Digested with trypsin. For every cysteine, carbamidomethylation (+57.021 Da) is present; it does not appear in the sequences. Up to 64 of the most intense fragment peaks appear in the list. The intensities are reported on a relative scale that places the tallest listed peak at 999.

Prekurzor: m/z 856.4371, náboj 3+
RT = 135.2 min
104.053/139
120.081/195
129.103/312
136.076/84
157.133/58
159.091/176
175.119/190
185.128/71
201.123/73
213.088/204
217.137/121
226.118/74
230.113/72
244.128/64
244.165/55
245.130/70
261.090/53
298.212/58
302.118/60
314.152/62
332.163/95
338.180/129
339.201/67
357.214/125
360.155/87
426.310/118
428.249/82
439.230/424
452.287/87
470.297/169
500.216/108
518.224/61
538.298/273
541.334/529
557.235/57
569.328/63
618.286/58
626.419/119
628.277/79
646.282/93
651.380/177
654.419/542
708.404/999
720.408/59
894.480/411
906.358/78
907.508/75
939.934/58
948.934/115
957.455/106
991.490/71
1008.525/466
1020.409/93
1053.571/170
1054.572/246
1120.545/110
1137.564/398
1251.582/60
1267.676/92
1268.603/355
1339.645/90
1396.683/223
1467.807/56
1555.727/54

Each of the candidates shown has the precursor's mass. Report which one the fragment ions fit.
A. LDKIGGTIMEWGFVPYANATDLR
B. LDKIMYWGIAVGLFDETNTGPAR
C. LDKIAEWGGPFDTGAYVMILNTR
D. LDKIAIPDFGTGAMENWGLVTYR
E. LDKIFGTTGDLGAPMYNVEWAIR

D, LDKIAIPDFGTGAMENWGLVTYR.

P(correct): 99%
Annotated peaks: imm M 104.053, imm F 120.081, imm Y 136.076, int(IA-CO) 157.133, imm W 159.091, y1+ 175.119, int(IA) 185.128, a2+ 201.123, int(PD) 213.088, int(TGA) 230.113, int(DK) 244.128, int(ME) 261.090, int(IAI) 298.212, y2+ 338.180, b3-H2O+ 339.201, b3+ 357.214, int(PDF) 360.155, int(KIAI) 426.310, int(DKIA) 428.249, y3+ 439.230, b4-H2O+ 452.287, b4+ 470.297, int(PDFGT) 518.224, y4+ 538.298, b5+ 541.334, a6+ 626.419, y5+ 651.380, b6+ 654.419, y6+ 708.404, y7+ 894.480, y17-NH3++ 948.934, y17++ 957.455, y8-NH3+ 991.490, y8+ 1008.525, b10-NH3+ 1053.571, y9-NH3+ 1120.545, y9+ 1137.564, y10-NH3+ 1251.582, y10+ 1268.603, y11+ 1339.645, y12+ 1396.683